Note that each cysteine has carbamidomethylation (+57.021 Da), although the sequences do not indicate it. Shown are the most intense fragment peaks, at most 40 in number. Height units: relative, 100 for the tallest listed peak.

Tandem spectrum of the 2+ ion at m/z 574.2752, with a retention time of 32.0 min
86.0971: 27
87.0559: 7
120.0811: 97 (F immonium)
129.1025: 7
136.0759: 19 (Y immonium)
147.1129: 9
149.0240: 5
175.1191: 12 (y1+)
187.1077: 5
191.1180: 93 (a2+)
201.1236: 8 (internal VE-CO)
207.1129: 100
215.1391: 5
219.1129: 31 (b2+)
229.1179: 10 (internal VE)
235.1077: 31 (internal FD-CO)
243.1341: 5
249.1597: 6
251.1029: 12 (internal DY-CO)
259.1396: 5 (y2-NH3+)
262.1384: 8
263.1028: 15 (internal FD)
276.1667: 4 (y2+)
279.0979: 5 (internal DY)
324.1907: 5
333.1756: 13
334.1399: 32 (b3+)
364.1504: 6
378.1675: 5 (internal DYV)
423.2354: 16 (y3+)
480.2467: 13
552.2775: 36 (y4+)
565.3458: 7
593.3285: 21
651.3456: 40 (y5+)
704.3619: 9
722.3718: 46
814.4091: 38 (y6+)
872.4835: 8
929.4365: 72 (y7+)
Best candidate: AFDYVEFTR (0.99)
PTMs: none; Molecular formula: C54H74N12O16; Intensity explained: 65%; From protein: Spectrin alpha chain, non-erythrocytic 1 (SPTAN1, Q13813); Species: Homo sapiens; Neutral mass: 1146.536 Da; Residues the ladder does not order: A1-F2

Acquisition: Sample origin: Homo sapiens. The data were collected using HCD fragmentation.